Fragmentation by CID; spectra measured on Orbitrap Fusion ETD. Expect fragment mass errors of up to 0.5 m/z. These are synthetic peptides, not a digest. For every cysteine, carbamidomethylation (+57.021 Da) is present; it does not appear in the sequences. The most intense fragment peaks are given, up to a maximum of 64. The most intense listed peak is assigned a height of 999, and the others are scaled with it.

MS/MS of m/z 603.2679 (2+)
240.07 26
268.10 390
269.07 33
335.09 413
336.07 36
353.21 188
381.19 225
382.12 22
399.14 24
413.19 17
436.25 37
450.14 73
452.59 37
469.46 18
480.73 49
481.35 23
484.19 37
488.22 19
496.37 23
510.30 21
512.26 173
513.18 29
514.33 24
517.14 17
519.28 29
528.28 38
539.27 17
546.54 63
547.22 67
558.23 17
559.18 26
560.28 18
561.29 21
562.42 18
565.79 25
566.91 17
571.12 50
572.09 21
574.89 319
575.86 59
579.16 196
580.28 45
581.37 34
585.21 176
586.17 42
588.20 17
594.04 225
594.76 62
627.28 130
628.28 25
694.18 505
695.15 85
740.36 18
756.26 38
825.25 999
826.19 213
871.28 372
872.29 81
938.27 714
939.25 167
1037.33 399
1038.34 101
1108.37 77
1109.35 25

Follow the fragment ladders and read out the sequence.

The neutral mass calculated from the precursor m/z 603.2679 and charge 2+ is 1204.521 Da.

In the y series, reading runs from the C-terminus and begins at water plus a proton (19.018):
y2 335.09: +316.07 = a gap that could be C(+57.02) + R
y3 450.14: +115.05 = D
y4 579.16: +129.02 = E
y5 694.18: +115.02 = D
y6 825.25: +131.07 = M
y7 938.27: +113.02 = L/I
y8 1037.33: +99.06 = V
y9 1108.37: +71.04 = A
Remainder from the last y ion to MH+: 97.16 = P

b series from the N-terminal end, starting value H+ (1.007):
b? 268.10: +267.09 = a stretch of undetermined residues
b? 381.19: +113.09 = L/I
b? 512.26: +131.07 = M
b? 627.28: +115.02 = D
b? 756.26: +128.98 = E
b? 871.28: +115.02 = D
Whole peptide (MH+, less water) minus the last b ion: 316.24 = a gap that could be C(+57.02) + R

The steps fix PAVLMDED[316.07 Da], where a mass stands for residues that they leave open. L stands for leucine or isoleucine, which have the same mass.

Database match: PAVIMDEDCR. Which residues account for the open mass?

C[+57.0215]R accounts for the 316.07 gap (calc. 316.132).
Total: 1204.522 Da calculated, 1204.521 Da from the precursor.

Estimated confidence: 0.99
Marked peaks:
* 825.25 = y(6)
* 938.27 = y(7)
* 694.18 = y(5)
* 335.09 = y(2)
* 1037.33 = y(8)
* 268.10 = b(3)
* 871.28 = b(8)
* 381.19 = b(4)
* 594.04 = parent-H2O²⁺
* 826.19 = y(6) isotope
* 579.16 = y(4)
* 353.21 = a(4)
* 512.26 = b(5)
* 939.25 = y(7) isotope
* 627.28 = b(6)
* 1038.34 = y(8) isotope
* 695.15 = y(5) isotope
* 872.29 = b(8) isotope
* 1108.37 = y(9)
* 450.14 = y(3)
* 580.28 = y(4) isotope
* 756.26 = b(7)
* 484.19 = a(5)
* 519.28 = y(8)²⁺
* 513.18 = b(5) isotope
* 240.07 = a(3)
* 1109.35 = y(9) isotope
* 628.28 = b(6) isotope
* 382.12 = b(4) isotope